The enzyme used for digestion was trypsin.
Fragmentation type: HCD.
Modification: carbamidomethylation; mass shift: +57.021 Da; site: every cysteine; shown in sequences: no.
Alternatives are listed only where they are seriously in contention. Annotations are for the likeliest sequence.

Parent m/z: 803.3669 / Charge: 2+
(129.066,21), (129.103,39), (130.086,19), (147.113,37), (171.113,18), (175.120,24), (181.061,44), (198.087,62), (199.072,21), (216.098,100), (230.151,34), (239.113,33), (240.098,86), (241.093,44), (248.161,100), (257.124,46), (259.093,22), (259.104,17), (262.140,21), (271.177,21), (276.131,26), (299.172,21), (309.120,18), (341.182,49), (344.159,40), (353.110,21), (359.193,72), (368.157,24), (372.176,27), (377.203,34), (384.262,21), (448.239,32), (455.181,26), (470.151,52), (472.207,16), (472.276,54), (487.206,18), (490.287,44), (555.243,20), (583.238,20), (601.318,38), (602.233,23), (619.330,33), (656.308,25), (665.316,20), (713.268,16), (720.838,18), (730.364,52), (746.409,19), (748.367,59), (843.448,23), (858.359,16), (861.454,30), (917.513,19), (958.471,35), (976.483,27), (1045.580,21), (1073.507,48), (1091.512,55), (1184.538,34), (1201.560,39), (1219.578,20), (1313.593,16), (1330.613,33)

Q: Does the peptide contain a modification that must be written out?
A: Yes, specifically carbamylation on the N-terminus.

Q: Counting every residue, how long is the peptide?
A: Residue count: 13.

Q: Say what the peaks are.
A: 147.11: y1 +K; 248.16: y2 +T; 377.20: y3 +E; 490.29: y4 +L; 619.33: y5 +E; 748.37: y6 +E; 861.45: y7 +I; 976.48: y8 +D; 1091.51: y9 +D; 1219.58: y10 +Q; 259.10: b2 +(+43.01)-SQ; 858.36: b7; 129.10: y1-H2O; 130.09: y1-NH3; 230.15: y2-H2O; 359.19: y3-H2O; 472.28: y4-H2O; 601.32: y5-H2O; 730.36: y6-H2O; 843.45: y7-H2O; 958.47: y8-H2O; 1073.51: y9-H2O; 1201.56: y10-H2O; 1330.61: y11-NH3; 665.32: y11-H2O++; 241.09: b2-H2O; 257.12: QQ internal; 259.09: EE internal; 372.18: IEE internal; 472.21: QDDI internal; 487.21: DIEE internal

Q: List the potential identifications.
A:
* (+43.01)-SQQQDDIEELETK (99%)

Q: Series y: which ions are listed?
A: y1, y2, y3, y4, y5, y6, y7, y8, y9 and y10.

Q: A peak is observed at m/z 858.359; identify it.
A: The signal at m/z 858.359 corresponds to b7, namely the first 7 residues (SQQQDDI), charge 1+.

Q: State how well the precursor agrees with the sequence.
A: The expected m/z is 803.3656, making the error +1.7 ppm.

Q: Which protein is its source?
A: Serine/threonine-protein kinase WNK1 (WNK1, Q9H4A3), residues 198 to 210.